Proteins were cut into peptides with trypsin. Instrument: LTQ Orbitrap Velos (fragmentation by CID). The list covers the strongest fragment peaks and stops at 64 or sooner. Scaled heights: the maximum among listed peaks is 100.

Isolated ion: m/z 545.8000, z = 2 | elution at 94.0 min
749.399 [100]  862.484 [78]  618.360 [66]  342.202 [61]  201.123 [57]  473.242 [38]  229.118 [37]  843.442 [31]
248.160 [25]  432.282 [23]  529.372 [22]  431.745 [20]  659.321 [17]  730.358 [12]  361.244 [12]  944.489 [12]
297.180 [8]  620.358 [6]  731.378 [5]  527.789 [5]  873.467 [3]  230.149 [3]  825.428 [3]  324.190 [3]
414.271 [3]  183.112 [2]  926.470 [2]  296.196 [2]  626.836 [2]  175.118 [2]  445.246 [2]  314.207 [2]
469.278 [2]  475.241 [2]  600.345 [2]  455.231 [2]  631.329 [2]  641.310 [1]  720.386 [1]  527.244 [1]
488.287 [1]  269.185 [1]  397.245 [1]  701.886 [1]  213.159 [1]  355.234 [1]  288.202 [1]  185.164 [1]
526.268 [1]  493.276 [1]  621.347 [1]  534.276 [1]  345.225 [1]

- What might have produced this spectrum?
  N(deam)LLMWALTK - 0.99

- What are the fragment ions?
  248.16: y2 | 361.24: y3 | 432.28: y4 | 618.36: y5 | 749.40: y6 | 862.48: y7 | 431.75: y7++ | 488.29: y8++ | 229.12: b2 | 342.20: b3 | 473.24: b4 | 659.32: b5 | 730.36: b6 | 843.44: b7 | 944.49: b8 | 230.15: y2-H2O | 414.27: y4-H2O | 600.35: y5-H2O | 324.19: b3-H2O | 455.23: b4-H2O | 641.31: b5-H2O | 825.43: b7-H2O | 926.47: b8-H2O | 201.12: a2 | 314.21: a3 | 445.25: a4 | 631.33: a5

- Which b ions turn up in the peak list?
  b2, b3, b4, b5, b6, b7 and b8.

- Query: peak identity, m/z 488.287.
  What appears at m/z 488.287 is y8++, namely the last 8 residues (LLMWALTK), charge 2+.